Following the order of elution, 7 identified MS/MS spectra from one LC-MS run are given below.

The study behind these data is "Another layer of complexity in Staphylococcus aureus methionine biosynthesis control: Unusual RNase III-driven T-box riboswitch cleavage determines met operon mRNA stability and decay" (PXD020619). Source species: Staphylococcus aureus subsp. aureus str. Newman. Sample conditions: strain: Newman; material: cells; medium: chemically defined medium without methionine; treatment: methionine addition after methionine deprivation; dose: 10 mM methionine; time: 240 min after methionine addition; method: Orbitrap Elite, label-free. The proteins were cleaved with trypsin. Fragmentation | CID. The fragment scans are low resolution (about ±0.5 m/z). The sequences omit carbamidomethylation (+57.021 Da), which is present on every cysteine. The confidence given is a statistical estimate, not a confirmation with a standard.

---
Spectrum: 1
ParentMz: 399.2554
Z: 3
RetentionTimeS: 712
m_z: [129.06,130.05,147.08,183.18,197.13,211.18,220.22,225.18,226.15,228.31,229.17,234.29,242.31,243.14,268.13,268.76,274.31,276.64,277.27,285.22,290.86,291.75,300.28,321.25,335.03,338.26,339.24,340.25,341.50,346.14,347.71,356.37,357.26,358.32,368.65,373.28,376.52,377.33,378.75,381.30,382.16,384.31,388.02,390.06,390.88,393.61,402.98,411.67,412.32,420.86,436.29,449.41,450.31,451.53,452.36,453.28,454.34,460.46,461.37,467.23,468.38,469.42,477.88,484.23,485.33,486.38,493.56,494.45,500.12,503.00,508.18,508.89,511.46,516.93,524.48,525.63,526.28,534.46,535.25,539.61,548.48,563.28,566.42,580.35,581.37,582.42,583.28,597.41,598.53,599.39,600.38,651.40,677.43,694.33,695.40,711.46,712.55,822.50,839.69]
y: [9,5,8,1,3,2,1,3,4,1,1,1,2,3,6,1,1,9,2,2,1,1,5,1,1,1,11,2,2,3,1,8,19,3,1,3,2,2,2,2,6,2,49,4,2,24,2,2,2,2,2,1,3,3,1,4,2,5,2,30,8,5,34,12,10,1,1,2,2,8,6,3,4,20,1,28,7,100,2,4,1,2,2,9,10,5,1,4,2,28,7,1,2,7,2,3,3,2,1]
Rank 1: KLNQINKPLK
Estimated confidence: 0.99
Other candidates: n/a
Chemical formula: C54H98N16O14
Share of listed intensity explained: 56%
Peaks accounted for: 129.06 [y1-H2O]; 147.08 [y1]; 225.18 [b2-NH3]; 300.28 [y5^2+]; 339.24 [b3-NH3 or y3-H2O]; 357.26 [y3]; 358.32 [y3 iso1]; 393.61 [p-H2O^3+]; 467.23 [b4-NH3 or y4-H2O]; 477.88 [y8^2+]; 484.23 [b4]; 485.33 [y4]; 486.38 [y4 iso1]; 525.63 [b9^2+]; 534.46 [y9^2+]; 580.35 [b5-NH3]; 597.41 [b5]; 598.53 [b5 iso1]; 599.39 [y5]; 600.38 [y5 iso1]; 711.46 [b6]; 712.55 [y6]

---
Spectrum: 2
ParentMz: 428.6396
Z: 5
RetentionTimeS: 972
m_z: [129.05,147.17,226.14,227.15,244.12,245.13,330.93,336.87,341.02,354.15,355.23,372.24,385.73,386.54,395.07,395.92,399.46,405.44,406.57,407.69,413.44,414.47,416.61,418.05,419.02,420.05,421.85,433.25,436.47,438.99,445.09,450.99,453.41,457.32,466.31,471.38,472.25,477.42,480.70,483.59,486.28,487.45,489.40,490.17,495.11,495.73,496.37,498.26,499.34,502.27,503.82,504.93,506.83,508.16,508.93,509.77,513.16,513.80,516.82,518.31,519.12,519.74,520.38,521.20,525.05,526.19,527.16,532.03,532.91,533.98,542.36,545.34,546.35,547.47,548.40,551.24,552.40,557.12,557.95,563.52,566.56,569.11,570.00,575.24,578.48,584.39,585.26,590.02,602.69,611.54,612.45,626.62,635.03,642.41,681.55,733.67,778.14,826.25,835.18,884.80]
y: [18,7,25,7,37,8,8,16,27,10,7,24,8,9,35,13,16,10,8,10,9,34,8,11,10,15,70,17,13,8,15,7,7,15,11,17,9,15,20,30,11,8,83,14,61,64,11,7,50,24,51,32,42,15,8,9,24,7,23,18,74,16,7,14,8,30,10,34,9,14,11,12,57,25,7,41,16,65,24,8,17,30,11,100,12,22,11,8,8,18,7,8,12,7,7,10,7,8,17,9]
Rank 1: RIYIKDENVHTNANVKPK
Estimated confidence: 0.99
Other candidates: n/a
Chemical formula: C94H155N29O28
Share of listed intensity explained: 28%
Peaks accounted for: 129.05 [a1 or y1-H2O]; 147.17 [y1]; 226.14 [y2-H2O]; 244.12 [y2]; 372.24 [y3]; 385.73 [y7^2+]; 395.07 [b6^2+]; 433.25 [b3]; 453.41 [y4-H2O]; 471.38 [y4]; 489.40 [y13^3+]; 516.82 [b8^2+]; 519.12 [b13^3+]; 532.03 [y14^3+]; 546.35 [b4]; 547.47 [b4 iso1]; 566.56 [b9^2+]; 611.54 [y11^2+]; 635.03 [b10^2+]; 778.14 [b13^2+]; 835.18 [b14^2+]

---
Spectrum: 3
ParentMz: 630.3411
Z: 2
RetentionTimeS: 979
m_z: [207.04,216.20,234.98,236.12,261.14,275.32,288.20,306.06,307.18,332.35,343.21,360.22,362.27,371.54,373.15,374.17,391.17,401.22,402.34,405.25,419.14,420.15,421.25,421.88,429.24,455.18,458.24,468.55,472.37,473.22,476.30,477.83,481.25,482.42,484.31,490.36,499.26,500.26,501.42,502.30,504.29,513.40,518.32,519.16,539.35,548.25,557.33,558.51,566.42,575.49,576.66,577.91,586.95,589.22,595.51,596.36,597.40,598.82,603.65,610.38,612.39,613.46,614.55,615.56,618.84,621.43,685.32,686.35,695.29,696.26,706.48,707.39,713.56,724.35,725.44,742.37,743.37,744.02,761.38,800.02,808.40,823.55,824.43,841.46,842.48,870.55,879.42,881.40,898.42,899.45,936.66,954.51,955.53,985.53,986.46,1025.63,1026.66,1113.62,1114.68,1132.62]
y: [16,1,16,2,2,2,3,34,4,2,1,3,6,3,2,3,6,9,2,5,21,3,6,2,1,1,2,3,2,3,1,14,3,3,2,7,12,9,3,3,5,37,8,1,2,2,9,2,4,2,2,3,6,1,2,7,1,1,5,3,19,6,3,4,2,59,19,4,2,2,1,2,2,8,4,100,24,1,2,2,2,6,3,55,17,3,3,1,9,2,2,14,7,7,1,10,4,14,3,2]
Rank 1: SFALVGGEHSKK
Estimated confidence: 0.99
Other candidates: n/a
Chemical formula: C56H90N16O17
Share of listed intensity explained: 74%
Peaks accounted for: 207.04 [a2]; 234.98 [b2]; 288.20 [b3-H2O]; 306.06 [b3]; 362.27 [y3]; 391.17 [a4]; 401.22 [b4-H2O]; 402.34 [b4-H2O iso1]; 419.14 [b4]; 420.15 [b4 iso1]; 421.25 [y8^2+]; 477.83 [y9^2+]; 481.25 [y4-H2O]; 490.36 [a5]; 499.26 [y4]; 513.40 [y10^2+]; 518.32 [b5]; 519.16 [b5 iso1]; 557.33 [b6-H2O]; 558.51 [b6-H2O iso1]; 586.95 [y11^2+]; 610.38 [y5-H2O]; 621.43 [p-H2O^2+]; 685.32 [y6]; 686.35 [y6 iso1]; 724.35 [y7-H2O]; 725.44 [y7-H2O iso1]; 742.37 [y7]; 761.38 [b8]; 841.46 [y8]; 842.48 [y8 iso1]; 898.42 [b9]; 899.45 [b9 iso1]; 954.51 [y9]; 955.53 [y9 iso1]; 985.53 [b10]; 986.46 [b10 iso1]; 1025.63 [y10]; 1026.66 [y10 iso1]; 1113.62 [b11]; 1114.68 [b11 iso1]

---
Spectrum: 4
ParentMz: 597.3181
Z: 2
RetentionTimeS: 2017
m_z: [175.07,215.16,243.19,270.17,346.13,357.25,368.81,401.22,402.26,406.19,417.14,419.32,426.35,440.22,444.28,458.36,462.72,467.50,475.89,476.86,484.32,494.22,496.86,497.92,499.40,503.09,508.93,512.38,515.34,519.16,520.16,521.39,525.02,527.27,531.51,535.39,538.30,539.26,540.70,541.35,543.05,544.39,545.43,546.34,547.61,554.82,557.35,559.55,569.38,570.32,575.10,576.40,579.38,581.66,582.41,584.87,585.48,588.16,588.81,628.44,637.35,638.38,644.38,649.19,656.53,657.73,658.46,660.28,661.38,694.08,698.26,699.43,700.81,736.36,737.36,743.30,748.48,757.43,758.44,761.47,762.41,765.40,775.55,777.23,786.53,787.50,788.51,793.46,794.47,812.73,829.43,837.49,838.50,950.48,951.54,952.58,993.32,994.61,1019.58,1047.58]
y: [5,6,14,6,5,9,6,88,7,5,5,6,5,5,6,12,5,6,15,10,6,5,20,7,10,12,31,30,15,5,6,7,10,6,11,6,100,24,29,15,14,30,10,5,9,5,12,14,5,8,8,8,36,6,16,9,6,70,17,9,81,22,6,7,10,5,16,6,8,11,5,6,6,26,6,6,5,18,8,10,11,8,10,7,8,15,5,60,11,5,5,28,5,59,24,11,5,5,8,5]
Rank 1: IGADTVVHPER
Estimated confidence: 0.99
Other candidates: n/a
Chemical formula: C51H84N16O17
Share of listed intensity explained: 40%
Peaks accounted for: 175.07 [y1]; 357.25 [b4]; 401.22 [y3]; 402.26 [y3 iso1]; 440.22 [b5-H2O]; 458.36 [b5]; 512.38 [y9^2+]; 538.30 [y4]; 557.35 [b6]; 588.16 [p-H2O^2+]; 637.35 [y5]; 656.53 [b7]; 736.36 [y6]; 737.36 [y6 iso1]; 765.40 [a8]; 793.46 [b8]; 794.47 [b8 iso1]; 837.49 [y7]; 838.50 [y7 iso1]; 1019.58 [b10]

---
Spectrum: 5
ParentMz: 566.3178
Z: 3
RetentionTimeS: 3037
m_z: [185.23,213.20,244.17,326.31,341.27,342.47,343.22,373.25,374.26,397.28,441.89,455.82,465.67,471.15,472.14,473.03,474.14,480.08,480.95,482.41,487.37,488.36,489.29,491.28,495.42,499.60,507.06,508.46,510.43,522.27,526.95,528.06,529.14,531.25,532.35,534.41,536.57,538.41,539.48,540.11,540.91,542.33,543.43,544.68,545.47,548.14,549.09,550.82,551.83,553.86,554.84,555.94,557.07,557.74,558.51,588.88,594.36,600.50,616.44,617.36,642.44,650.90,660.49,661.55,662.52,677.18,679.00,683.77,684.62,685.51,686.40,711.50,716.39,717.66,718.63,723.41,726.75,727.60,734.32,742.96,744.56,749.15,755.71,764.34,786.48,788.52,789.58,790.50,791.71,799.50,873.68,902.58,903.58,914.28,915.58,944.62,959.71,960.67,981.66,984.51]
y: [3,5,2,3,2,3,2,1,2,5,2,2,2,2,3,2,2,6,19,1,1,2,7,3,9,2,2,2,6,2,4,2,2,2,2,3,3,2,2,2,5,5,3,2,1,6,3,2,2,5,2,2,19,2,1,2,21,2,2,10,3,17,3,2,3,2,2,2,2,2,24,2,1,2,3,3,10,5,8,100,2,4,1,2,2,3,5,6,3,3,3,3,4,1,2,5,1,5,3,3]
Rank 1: VILAIGKGDNVQDAQR
Estimated confidence: 0.99
Other candidates: n/a
Chemical formula: C72H125N23O24
Share of listed intensity explained: 51%
Peaks accounted for: 185.23 [a2]; 213.20 [b2]; 326.31 [b3]; 397.28 [b4]; 489.29 [y4]; 491.28 [b10^2+]; 510.43 [b5]; 540.91 [b11^2+]; 557.07 [y10-H2O^2+]; 594.36 [y11^2+]; 617.36 [y5]; 650.90 [y12^2+]; 662.52 [b13^2+]; 686.40 [y13^2+]; 734.32 [y14-NH3^2+ or y14-H2O^2+]; 742.96 [y14^2+]; 799.50 [y15^2+]; 981.66 [b10]

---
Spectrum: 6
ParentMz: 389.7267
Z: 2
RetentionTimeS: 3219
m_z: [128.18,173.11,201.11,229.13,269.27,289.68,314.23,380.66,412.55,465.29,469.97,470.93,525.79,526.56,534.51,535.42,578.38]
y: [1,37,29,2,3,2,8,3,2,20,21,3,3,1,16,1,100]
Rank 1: SLLGNFK
Estimated confidence: 0.90
Other candidates: n/a
Chemical formula: C36H59N9O10
Share of listed intensity explained: 79%
Peaks accounted for: 173.11 [a2]; 201.11 [b2]; 289.68 [y5^2+]; 314.23 [b3]; 380.66 [p-H2O^2+]; 465.29 [y4]; 578.38 [y5]

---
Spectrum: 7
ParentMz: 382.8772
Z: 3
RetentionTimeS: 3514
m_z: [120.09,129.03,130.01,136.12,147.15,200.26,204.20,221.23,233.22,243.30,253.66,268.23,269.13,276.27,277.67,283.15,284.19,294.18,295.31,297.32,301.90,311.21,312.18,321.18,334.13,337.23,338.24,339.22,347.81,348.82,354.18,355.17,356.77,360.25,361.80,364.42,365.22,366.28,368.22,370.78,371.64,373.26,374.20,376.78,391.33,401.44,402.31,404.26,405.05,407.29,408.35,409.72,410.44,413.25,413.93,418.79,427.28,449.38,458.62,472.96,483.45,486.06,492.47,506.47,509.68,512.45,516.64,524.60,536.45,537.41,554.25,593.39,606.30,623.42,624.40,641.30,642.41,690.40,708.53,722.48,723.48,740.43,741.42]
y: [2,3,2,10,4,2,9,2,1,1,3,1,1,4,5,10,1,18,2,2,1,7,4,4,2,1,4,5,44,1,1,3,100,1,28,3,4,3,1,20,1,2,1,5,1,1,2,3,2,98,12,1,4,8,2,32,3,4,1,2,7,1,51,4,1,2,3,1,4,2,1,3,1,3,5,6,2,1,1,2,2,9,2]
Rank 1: YFKDSVLFK
Estimated confidence: 0.99
Other candidates: n/a
Chemical formula: C57H83N11O14
Share of listed intensity explained: 55%
Peaks accounted for: 136.12 [imm. Y]; 147.15 [y1]; 204.20 [y3^2+]; 253.66 [y4^2+]; 277.67 [b4^2+]; 283.15 [a2]; 294.18 [y2]; 311.21 [b2]; 321.18 [b5^2+]; 361.80 [b6-H2O^2+]; 370.78 [b6^2+]; 407.29 [y3]; 408.35 [y3 iso1]; 418.79 [y7^2+]; 427.28 [b7^2+]; 492.47 [y8^2+]; 506.47 [y4]; 593.39 [y5]; 641.30 [b5]; 642.41 [b5 iso1]; 740.43 [b6]; 741.42 [b6 iso1]